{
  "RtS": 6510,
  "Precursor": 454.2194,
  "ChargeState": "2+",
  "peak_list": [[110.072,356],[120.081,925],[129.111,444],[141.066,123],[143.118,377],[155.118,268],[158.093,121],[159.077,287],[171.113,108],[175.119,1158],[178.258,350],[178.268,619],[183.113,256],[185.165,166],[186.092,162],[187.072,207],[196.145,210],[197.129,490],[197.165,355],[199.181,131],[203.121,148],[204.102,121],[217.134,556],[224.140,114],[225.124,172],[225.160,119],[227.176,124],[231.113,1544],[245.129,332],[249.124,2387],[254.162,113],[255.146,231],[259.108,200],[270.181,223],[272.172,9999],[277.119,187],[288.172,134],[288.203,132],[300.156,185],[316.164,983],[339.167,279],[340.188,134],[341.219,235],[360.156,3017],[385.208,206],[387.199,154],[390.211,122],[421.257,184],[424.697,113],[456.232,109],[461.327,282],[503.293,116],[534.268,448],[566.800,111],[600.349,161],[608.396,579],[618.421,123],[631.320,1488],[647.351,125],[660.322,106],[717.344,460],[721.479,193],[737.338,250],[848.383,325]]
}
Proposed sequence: EFPFDPR (fairly confident)
Mass error: +0.7 ppm
Share of listed intensity explained: 65%
Backbone bonds with an ion: 5 of 6
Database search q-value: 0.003
Species: Rhizobium etli
Residues the ladder does not order: E1-F2
Identified fragments: 120.081 imm(F), 158.093 y1-NH3, 175.119 y1, 217.134 FP-CO internal, 245.129 FP internal, 249.124 a2, 254.162 y2-H2O, 255.146 y2-NH3, 259.108 b2-H2O, 272.172 y2, 277.119 b2, 316.164 y5++, 360.156 PFD internal, 387.199 y3, 534.268 y4, 631.320 y5

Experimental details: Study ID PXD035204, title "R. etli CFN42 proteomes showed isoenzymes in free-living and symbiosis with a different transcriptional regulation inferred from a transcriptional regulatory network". The biological source of the sample is Rhizobium etli CFN 42. Experimental condition: strain: CFN42; material: free-living cells; setting: free-living culture; time: 6 h growth; medium: minimal medium with ammonium chloride and succinate. Digestion protease: trypsin. Fragment spectra were generated by HCD and measured on LTQ.